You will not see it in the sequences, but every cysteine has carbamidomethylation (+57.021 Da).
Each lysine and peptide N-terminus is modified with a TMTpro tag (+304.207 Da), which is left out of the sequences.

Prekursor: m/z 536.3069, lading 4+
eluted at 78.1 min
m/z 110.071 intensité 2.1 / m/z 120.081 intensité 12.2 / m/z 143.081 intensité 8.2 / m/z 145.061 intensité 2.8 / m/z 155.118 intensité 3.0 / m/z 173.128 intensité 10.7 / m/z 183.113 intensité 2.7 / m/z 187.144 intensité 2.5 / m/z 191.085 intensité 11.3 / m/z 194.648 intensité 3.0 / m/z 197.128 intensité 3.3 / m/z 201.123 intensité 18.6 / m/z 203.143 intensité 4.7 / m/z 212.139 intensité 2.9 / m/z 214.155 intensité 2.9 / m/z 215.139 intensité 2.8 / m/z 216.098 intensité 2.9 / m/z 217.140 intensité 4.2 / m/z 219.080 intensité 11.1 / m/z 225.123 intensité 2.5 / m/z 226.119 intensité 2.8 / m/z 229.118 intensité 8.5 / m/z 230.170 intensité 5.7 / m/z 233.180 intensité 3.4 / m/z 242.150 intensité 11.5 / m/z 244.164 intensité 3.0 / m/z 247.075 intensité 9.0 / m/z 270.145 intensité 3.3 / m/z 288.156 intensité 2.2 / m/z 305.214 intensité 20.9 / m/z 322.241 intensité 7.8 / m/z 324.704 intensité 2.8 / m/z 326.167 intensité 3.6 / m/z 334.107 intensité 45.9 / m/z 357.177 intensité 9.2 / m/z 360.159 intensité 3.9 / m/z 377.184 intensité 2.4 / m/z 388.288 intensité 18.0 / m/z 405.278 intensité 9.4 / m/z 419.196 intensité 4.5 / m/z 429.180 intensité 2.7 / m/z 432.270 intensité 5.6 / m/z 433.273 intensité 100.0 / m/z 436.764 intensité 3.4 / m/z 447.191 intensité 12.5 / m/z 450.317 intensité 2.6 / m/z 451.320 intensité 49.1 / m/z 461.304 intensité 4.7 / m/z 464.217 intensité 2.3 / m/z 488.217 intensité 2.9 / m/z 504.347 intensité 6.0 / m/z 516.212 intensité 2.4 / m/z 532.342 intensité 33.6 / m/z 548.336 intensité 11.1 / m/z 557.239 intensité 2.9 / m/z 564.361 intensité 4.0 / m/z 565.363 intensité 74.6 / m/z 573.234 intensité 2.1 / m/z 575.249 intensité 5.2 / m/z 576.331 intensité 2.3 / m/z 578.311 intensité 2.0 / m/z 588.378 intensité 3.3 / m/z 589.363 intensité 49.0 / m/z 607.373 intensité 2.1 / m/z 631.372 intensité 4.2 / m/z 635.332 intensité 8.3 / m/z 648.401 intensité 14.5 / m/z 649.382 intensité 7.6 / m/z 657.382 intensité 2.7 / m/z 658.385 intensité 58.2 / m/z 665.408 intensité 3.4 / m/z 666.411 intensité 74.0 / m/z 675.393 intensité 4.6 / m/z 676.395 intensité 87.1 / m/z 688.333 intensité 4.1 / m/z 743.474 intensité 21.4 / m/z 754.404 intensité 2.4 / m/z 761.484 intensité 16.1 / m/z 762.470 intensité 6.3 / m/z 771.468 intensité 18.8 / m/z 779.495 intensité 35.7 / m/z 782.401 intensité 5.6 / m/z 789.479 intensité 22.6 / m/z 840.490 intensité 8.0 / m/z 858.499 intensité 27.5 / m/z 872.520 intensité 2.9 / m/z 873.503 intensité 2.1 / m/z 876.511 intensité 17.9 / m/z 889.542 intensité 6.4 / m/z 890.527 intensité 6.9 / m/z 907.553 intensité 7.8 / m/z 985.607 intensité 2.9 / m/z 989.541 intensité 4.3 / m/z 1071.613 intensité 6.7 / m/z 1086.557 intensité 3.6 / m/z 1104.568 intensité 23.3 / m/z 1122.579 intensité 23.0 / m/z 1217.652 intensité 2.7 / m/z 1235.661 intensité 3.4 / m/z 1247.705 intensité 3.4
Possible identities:
1) QVGSISMDLQLTNK, probability 0.99
PTMs: only the fixed ones | Organism: Rattus norvegicus | Order taken from the database: M7-D8
Peak identities:
- y1, 451.320
- y2, 565.363
- y3, 666.411
- y4, 779.495
- y5, 907.553
- b1, 433.273
- b2, 532.342
- b3, 589.363
- b4, 676.395
- b5, 789.479
- b6, 876.511
- b8, 1122.579
- b9, 1235.661
- y2-NH3, 548.336
- y3-H2O, 648.401
- y3-NH3, 649.382
- y3-H2O++, 324.704
- y4-H2O, 761.484
- y4-NH3, 762.470
- y5-H2O, 889.542
- y5-NH3, 890.527
- b4-H2O, 658.385
- b5-H2O, 771.468
- b6-H2O, 858.499
- b7-H2O, 989.541
- b8-H2O, 1104.568
- b9-H2O, 1217.652
- a1, 405.278
- a2, 504.347
- precursor++, 1071.613
- internal GS, 145.061
- internal SI-CO, 173.128
- internal SI-H2O, 183.113
- internal LT-CO, 187.144
- internal SM-CO, 191.085
- internal LT-H2O, 197.128
- internal SI, 201.123
- internal LQ-CO, 214.155
- internal LT, 215.139
- internal TN, 216.098
- internal SM, 219.080
- internal DL, 229.118
- internal LQ, 242.150
- internal MD, 247.075
- internal SIS-H2O, 270.145
- internal SIS, 288.156
- internal SMD, 334.107
- internal DLQ, 357.177
- internal MDL, 360.159
- internal SISM, 419.196
- internal ISMD, 447.191
- internal MDLQ, 488.217
- tag ion, 305.214

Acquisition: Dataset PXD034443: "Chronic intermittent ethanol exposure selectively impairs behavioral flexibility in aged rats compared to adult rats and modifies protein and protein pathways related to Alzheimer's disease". Origin (species): Rattus norvegicus. Conditions of this sample: material: hippocampus; time: aged (70 weeks old at start); tmt mix: ethanol gavage and water gavage rats; fraction: 9. The peptides result from digestion with trypsin. What were the spectra measured on? Q Exactive HF.